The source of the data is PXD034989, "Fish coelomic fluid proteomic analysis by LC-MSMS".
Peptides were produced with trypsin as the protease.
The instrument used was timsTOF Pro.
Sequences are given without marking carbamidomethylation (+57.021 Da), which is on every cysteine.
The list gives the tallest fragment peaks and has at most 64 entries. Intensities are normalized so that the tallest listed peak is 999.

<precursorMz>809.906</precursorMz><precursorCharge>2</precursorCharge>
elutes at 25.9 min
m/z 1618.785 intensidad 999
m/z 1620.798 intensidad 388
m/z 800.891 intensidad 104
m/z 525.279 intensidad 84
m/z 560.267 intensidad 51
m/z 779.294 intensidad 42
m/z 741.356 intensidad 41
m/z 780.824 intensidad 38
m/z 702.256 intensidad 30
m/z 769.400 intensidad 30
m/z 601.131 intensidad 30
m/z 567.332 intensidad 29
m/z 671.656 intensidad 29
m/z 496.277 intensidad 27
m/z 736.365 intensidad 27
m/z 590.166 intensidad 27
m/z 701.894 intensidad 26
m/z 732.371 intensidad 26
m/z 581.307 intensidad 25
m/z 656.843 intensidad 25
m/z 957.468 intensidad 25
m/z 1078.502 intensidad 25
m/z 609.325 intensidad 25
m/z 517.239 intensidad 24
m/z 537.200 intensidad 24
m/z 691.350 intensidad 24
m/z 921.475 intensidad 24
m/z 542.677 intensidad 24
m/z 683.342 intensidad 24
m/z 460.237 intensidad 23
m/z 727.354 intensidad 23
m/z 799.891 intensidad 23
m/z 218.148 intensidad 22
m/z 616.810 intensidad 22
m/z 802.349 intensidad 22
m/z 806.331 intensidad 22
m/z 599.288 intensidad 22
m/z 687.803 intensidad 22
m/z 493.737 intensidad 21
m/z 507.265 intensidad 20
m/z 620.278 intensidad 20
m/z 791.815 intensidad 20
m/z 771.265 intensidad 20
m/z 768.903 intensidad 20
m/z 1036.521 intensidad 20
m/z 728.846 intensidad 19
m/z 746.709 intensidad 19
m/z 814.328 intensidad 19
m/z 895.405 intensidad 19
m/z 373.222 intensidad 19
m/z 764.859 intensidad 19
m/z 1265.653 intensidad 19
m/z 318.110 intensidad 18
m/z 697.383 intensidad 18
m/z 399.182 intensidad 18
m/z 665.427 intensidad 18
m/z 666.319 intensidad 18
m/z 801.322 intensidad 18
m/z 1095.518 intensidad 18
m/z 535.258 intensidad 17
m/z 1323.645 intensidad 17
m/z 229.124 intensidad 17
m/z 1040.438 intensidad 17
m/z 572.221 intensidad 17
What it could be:
#1 HGTTKPESFVMDAAK, probable
Formula: C70H111N19O23S
Theoretical neutral mass: 1617.7821 Da
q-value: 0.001
Residues the ladder does not order: G2-T3, T4-K5, P6-V10, M11-A13, A14-K15
Marked peaks:
m/z 1618.785 intensidad 999 p
m/z 1620.798 intensidad 388 n/a
m/z 800.891 intensidad 104 p-H2O++
m/z 525.279 intensidad 84 b5
m/z 560.267 intensidad 51 n/a
m/z 779.294 intensidad 42 n/a
m/z 741.356 intensidad 41 y14++
m/z 780.824 intensidad 38 n/a
m/z 702.256 intensidad 30 n/a
m/z 769.400 intensidad 30 n/a
m/z 601.131 intensidad 30 n/a
m/z 567.332 intensidad 29 n/a
m/z 671.656 intensidad 29 n/a
m/z 496.277 intensidad 27 n/a
m/z 736.365 intensidad 27 n/a
m/z 590.166 intensidad 27 n/a
m/z 701.894 intensidad 26 n/a
m/z 732.371 intensidad 26 y14-H2O++
m/z 581.307 intensidad 25 n/a
m/z 656.843 intensidad 25 n/a
m/z 957.468 intensidad 25 n/a
m/z 1078.502 intensidad 25 n/a
m/z 609.325 intensidad 25 n/a
m/z 517.239 intensidad 24 y5-H2O
m/z 537.200 intensidad 24 n/a
m/z 691.350 intensidad 24 n/a
m/z 921.475 intensidad 24 n/a
m/z 542.677 intensidad 24 n/a
m/z 683.342 intensidad 24 n/a
m/z 460.237 intensidad 23 n/a
m/z 727.354 intensidad 23 n/a
m/z 799.891 intensidad 23 n/a
m/z 218.148 intensidad 22 y2
m/z 616.810 intensidad 22 n/a
m/z 802.349 intensidad 22 n/a
m/z 806.331 intensidad 22 n/a
m/z 599.288 intensidad 22 b11-H2O++
m/z 687.803 intensidad 22 n/a
m/z 493.737 intensidad 21 n/a
m/z 507.265 intensidad 20 b5-H2O
m/z 620.278 intensidad 20 n/a
m/z 791.815 intensidad 20 n/a
m/z 771.265 intensidad 20 n/a
m/z 768.903 intensidad 20 n/a
m/z 1036.521 intensidad 20 n/a
m/z 728.846 intensidad 19 n/a
m/z 746.709 intensidad 19 n/a
m/z 814.328 intensidad 19 n/a
m/z 895.405 intensidad 19 n/a
m/z 373.222 intensidad 19 n/a
m/z 764.859 intensidad 19 n/a
m/z 1265.653 intensidad 19 n/a
m/z 318.110 intensidad 18 n/a
m/z 697.383 intensidad 18 n/a
m/z 399.182 intensidad 18 n/a
m/z 665.427 intensidad 18 n/a
m/z 666.319 intensidad 18 n/a
m/z 801.322 intensidad 18 n/a
m/z 1095.518 intensidad 18 n/a
m/z 535.258 intensidad 17 y5
m/z 1323.645 intensidad 17 y12
m/z 229.124 intensidad 17 n/a
m/z 1040.438 intensidad 17 n/a
m/z 572.221 intensidad 17 n/a